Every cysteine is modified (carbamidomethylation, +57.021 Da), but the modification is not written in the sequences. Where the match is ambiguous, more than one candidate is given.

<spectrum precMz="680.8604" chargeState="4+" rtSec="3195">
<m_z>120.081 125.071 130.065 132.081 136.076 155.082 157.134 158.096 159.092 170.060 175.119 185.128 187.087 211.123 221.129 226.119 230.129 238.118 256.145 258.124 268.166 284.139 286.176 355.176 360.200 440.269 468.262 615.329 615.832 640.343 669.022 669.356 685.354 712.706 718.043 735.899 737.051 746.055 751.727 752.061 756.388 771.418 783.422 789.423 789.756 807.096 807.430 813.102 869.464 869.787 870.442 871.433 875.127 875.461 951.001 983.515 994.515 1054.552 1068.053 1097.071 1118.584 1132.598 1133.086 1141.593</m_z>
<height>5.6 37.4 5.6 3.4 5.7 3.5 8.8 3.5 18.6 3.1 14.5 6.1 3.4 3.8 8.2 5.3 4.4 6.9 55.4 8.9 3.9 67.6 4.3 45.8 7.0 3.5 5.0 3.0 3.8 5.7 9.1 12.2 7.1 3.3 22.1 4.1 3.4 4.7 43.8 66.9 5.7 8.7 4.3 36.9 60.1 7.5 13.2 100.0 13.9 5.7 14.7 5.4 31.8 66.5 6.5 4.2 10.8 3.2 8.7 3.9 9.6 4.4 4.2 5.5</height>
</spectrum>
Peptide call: PWALTFSYGRALQASALNAWRGQR (prob. 90%)
Molecular formula: C124H186N38O32
Bonds covered: 11 of 23
Protein match: Fructose-bisphosphate aldolase C (ALDOC, P09972)
Residues: 295-318
Protein's organism: Homo sapiens
Order taken from the database: S7-R10, L12-Q13, A14-R21, G22-Q23
Annotated peaks: 175.119: y1 +R, 360.200: y3 +GQ, 615.329: y11²⁺, 735.899: y13²⁺ +LQ, 771.418: y14²⁺ +A, 669.022: y18³⁺, 718.043: y19³⁺ +F, 751.727: y20³⁺ +T, 789.423: y21³⁺ +L, 813.102: y22³⁺ +A, 875.127: y23³⁺ +W, 284.139: b2 +PW, 355.176: b3 +A, 468.262: b4 +L, 685.354: y5-NH3, 756.388: y6-NH3, 870.442: y7-NH3, 983.515: y8-NH3, 1054.552: y9-NH3, 1141.593: y10-NH3, 869.464: y16-NH3²⁺, 951.001: y17-NH3²⁺, 994.515: y18-NH3²⁺, 1068.053: y19-NH3²⁺, 256.145: a2, 440.269: a4, 157.134: internal AL-CO, 185.128: internal AL, 230.129: internal WA-CO, 258.124: internal WA, 268.166: internal ALT-H2O, 286.176: internal ALT, 120.081: immonium F, 136.076: immonium Y, 159.092: immonium W, 615.832: y11²⁺ iso1, 669.356: y18³⁺ iso1, 752.061: y20³⁺ iso1, 789.756: y21³⁺ iso1, 875.461: y23³⁺ iso1

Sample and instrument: Organism(s): Homo sapiens. Protease used: trypsin. The peptide ions were fragmented by HCD.